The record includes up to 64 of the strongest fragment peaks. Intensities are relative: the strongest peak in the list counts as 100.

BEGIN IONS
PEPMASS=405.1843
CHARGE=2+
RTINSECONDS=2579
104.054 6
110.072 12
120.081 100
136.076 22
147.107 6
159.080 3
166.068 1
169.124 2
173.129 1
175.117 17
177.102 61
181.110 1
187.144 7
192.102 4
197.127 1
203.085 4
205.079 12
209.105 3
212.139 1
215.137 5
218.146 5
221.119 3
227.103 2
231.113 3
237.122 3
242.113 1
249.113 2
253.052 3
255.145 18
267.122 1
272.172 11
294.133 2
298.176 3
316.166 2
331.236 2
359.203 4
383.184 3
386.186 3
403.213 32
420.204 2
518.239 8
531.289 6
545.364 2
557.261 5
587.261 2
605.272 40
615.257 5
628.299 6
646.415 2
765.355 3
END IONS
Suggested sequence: GFSDMPR [0.99]
Precursor mass error: +0.3 ppm | Bond coverage: 5 of 6 | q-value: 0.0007 | Observed mass: 808.354 Da | Stretches of unproven order: G1-F2
Assignments: immonium F at 120.081, a2 at 177.102, y5 at 605.272, y3 at 403.213, y2-NH3 at 255.145, y1 at 175.117, y2 at 272.172, y4 at 518.239, immonium M at 104.054, y3-NH3 at 386.186, y5-H2O at 587.261, y5-H2O²⁺ at 294.133
Likely co-fragmented peptide: TGTITTFEHAHNMR (4+), giving y3 at 420.204, y4 at 557.261, y5 at 628.299, y6 at 765.355

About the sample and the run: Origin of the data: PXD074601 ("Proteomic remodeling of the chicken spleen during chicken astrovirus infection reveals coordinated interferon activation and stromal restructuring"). Species sampled: Gallus gallus. Experimental condition: strain: specific-pathogen-free White Leghorn; material: spleen; time: 4 days post-infection. The proteins underwent trypsin digestion. MS/MS acquired on Q Exactive.